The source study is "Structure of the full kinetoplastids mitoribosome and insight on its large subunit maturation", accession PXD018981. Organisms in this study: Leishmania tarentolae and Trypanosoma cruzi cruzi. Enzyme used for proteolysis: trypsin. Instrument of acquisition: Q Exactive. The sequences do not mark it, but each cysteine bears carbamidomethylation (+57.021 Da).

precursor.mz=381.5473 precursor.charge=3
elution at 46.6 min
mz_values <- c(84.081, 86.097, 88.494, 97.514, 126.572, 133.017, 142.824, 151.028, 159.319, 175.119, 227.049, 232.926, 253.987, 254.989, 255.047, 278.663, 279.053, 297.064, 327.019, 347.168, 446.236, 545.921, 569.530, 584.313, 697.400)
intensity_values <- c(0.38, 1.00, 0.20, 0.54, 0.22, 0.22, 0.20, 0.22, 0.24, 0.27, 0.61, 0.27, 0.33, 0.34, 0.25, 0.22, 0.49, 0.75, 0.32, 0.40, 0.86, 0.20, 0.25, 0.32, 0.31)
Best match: GQRELIVGDR
How sure: high
Modified residues: none
Molecular formula: C47H83N17O16
Matched intensity: 34%
Backbone bonds with an ion: 4 of 9
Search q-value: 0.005
Stretches of unproven order: G1-L5, G8-D9
Peak annotations: y1 = 175.119 | y3 = 347.168 | y4 = 446.236 | b5 = 584.313 | b6 = 697.400 | imm(L/I) = 86.097